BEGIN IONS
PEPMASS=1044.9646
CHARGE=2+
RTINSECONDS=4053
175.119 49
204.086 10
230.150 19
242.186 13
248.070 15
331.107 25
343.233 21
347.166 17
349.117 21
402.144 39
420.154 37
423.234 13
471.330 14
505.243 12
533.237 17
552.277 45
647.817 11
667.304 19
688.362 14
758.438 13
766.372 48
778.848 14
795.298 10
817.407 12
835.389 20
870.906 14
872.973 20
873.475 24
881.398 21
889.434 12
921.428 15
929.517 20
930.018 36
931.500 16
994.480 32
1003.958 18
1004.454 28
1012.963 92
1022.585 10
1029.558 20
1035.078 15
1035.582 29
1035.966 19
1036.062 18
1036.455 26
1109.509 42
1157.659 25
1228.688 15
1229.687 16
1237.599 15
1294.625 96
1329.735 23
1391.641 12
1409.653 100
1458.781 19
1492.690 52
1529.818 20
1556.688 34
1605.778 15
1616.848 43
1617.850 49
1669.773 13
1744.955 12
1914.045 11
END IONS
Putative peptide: C[Carbamidomethyl]STALM[Oxidation]N[Deamidated]GKDLDVDETFR
Estimated confidence: 0.99
Runners-up: none
PTMs: carbamidomethylation on C1, oxidation on M6 and deamidation on N7
Elemental formula: C85H137N23O34S2
Theoretical neutral mass: 2087.9140 Da
Share of listed intensity explained: 62%
Backbone bonds with an ion: 15 of 17
From protein: Sodium/potassium-transporting ATPase subunit alpha (A4LAB2)
Protein positions: 523-540
Observed mass: 2087.915 Da
Stretches of unproven order: C1-S2, T16-F17
Peak identities: 175.119 [y1] | 248.070 [b2] | 331.107 [b3-H2O] | 349.117 [b3] | 402.144 [b4-H2O] | 420.154 [b4] | 423.234 [y3] | 505.243 [a5] | 533.237 [b5] | 552.277 [y4] | 647.817 [y11++] | 667.304 [y5] | 766.372 [y6] | 778.848 [y13++] | 795.298 [b7] | 835.389 [y14++] | 870.906 [y15++] | 881.398 [y7] | 889.434 [y16-CH4SO++] | 921.428 [y16++] | 994.480 [y8] | 1012.963 [prec-CH4SO++] | 1035.966 [prec-H2O++] | 1036.455 [prec-NH3++] | 1109.509 [y9] | 1237.599 [y10] | 1294.625 [y11] | 1391.641 [y12-H2O] | 1409.653 [y12] | 1492.690 [y13-CH4SO] | 1556.688 [y13] | 1605.778 [y14-CH4SO] | 1669.773 [y14]

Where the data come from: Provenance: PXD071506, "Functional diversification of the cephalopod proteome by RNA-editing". Species listed for the study: Homo sapiens and Doryteuthis pealeii. The proteins underwent trypsin digestion. Note that the data were acquired on Orbitrap Exploris 480 with HCD fragmentation.